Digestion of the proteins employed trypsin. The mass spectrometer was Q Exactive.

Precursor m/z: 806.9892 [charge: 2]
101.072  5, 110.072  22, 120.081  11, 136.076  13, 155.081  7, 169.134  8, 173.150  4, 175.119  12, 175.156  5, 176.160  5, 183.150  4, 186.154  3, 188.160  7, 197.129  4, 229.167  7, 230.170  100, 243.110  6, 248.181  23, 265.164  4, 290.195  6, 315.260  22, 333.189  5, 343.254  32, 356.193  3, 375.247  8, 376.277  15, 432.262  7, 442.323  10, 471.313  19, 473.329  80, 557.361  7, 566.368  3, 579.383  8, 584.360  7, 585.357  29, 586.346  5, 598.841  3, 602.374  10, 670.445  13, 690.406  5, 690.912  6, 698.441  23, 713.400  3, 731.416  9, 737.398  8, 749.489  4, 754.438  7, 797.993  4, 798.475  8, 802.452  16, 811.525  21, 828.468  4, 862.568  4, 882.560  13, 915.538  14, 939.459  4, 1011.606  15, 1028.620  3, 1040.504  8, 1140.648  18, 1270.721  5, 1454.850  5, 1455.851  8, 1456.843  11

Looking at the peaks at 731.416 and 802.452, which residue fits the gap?
The spacing comes out at 71.036. That corresponds to alanine (A), residue mass 71.037.

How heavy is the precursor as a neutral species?
Neutral mass = 2 × (m/z − 1.00728) = 1611.964 Da.

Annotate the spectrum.
101.07 [imm(Q)]; 230.17 [intact tag]; 243.11 [internal-QN]; 315.26 [a1]; 343.25 [b1]; 356.19 [internal-QNI]; 376.28 [y1]; 471.31 [b2]; 473.33 [y2]; 557.36 [a3]; 584.36 [y3-H2O]; 585.36 [b3]; 602.37 [y3]; 670.45 [a4]; 698.44 [b4]; 713.40 [y4-H2O]; 731.42 [y4]; 798.48 [precursor-NH3(2+)]; 802.45 [y5]; 811.53 [b5]; 882.56 [b6]; 915.54 [y6]; 1011.61 [b7]; 1028.62 [y7]; 1140.65 [b8]; 1270.72 [y9]

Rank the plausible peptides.
[+229.1629]-IQNILAEEPK[+229.1629]
Match confidence: 99%

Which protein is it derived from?
Paraoxonase (PON1, A0ABI7WBS0), residues 307 to 316.

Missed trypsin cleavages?
Count: 0.